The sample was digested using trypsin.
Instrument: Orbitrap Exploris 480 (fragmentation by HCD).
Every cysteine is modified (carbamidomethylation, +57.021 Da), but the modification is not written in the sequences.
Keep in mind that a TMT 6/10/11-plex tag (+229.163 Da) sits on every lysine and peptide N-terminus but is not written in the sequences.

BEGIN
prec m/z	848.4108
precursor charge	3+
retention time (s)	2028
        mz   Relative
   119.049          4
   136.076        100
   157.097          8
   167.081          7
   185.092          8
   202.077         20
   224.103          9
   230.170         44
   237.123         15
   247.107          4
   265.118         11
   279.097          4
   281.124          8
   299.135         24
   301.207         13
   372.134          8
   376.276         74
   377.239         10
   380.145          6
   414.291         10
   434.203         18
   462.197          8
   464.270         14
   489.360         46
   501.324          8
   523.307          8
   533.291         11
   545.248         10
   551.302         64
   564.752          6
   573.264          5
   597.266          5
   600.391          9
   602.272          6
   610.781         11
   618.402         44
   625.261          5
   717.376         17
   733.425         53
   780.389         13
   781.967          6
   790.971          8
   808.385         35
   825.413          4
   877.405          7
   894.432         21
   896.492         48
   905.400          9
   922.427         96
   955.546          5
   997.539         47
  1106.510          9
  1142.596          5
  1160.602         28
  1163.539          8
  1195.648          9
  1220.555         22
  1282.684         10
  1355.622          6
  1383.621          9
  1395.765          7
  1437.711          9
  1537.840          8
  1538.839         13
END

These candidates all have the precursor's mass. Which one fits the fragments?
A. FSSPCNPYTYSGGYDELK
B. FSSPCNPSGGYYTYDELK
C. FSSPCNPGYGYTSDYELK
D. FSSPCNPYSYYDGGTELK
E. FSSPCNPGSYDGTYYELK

Answer: B

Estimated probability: 0.99
Interpreted peaks: immonium Y = 136.076, int SP-CO = 157.097, int SP-H2O = 167.081, int SP = 185.092, cleaved tag = 230.170, int YT-CO = 237.123, int YT-H2O = 247.107, int YT = 265.118, int YD = 279.097, int NPS-H2O = 281.124, int NPS = 299.135, int PCN = 372.134, y1+ = 376.276, b1+ = 377.239, int TYD = 380.145, int PSGGY = 462.197, b2+ = 464.270, y2+ = 489.360, a3+ = 523.307, b3-H2O+ = 533.291, b3+ = 551.302, y3-H2O+ = 600.391, y3+ = 618.402, int PSGGYY = 625.261, y4+ = 733.425, a5+ = 780.389, b5+ = 808.385, a6+ = 894.432, y5+ = 896.492, b6-NH3+ = 905.400, b6+ = 922.427, y6+ = 997.539, b8+ = 1106.510, y7-H2O+ = 1142.596, y7+ = 1160.602, b9+ = 1163.539, b10+ = 1220.555, a11+ = 1355.622, b11+ = 1383.621, y10+ = 1437.711